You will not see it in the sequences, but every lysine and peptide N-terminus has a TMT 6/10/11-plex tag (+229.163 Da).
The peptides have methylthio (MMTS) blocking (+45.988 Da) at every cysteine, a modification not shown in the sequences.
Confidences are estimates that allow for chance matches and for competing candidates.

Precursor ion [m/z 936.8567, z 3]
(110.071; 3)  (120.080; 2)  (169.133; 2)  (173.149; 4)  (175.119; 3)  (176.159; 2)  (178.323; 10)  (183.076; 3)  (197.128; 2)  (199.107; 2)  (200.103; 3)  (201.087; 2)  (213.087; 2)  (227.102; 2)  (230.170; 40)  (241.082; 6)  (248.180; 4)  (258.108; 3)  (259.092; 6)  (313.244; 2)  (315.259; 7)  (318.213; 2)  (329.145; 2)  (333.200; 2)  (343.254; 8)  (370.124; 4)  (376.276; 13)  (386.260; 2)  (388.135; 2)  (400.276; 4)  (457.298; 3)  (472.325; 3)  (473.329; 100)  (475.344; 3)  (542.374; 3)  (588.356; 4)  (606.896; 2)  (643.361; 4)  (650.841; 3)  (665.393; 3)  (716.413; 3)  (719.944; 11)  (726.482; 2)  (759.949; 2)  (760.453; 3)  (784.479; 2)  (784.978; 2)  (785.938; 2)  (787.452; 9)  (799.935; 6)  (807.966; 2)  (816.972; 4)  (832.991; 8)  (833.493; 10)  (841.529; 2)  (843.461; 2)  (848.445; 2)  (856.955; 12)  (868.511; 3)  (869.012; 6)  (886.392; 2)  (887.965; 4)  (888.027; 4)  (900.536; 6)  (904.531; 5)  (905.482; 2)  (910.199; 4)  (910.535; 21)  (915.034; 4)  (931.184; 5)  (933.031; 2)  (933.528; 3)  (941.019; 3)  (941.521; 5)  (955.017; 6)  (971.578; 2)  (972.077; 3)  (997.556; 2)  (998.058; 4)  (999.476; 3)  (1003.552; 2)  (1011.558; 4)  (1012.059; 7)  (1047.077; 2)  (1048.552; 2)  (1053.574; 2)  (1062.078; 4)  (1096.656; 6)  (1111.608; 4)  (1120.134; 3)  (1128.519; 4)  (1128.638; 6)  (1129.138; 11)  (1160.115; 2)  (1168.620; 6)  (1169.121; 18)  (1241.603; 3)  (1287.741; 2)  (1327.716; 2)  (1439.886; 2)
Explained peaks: 376.276 y1 +K, 473.329 y2 +P, 588.356 y3 +D, 716.413 y4 +Q, 787.452 y5 +A, 900.536 y6 +I, 1096.656 y8 +PV, 784.479 y10^2 +KN, 343.254 b1 +I, 400.276 b2 +G, 457.298 b3 +G, 643.361 b5 +GE, 886.392 b6 +Y[Phospho], 999.476 b7 +I, 1128.519 b8 +E, 1241.603 b9 +L, 799.935 b10^2 +K, 856.955 b11^2 +N, 905.482 b12^2 +P, 955.017 b13^2 +V, 1011.558 b14^2 +I, 1047.077 b15^2 +A, 1168.620 b17^2 +QD, 848.445 b11-NH3^2, 1160.115 b17-NH3^2, 315.259 a1, 931.184 parent-NH3^3, 169.133 internal PV-CO, 197.128 internal PV, 200.103 internal AQ, 213.087 internal DP, 230.170 whole tag, 784.978 y10^2+i, 1012.059 b14^2+i
Interpretation: IGGGEY[Phospho]IELKNPVIAQDPK, very high
Elemental formula: C116[13C]12H210N26[15N]3O38P
Calculated mass: 2807.5443 Da
Backbone bonds with an ion: 17 of 18
From protein: Titin (Ttn, A2ASS6)
Protein positions: 16348-16366
Protein's organism: Mus musculus
Measured neutral mass: 2807.548 Da

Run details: The sample material stems from Mus musculus. Experimental condition: strain: C57BL/6J; material: quadriceps muscle; extract: TiO2 phosphopeptide enrichment (acetyl-lysine flow-through); sex: male; mixed groups: young, aged, aged + Corylin, pooled reference. Digestion: trypsin. Source instrument: Orbitrap Fusion Lumos.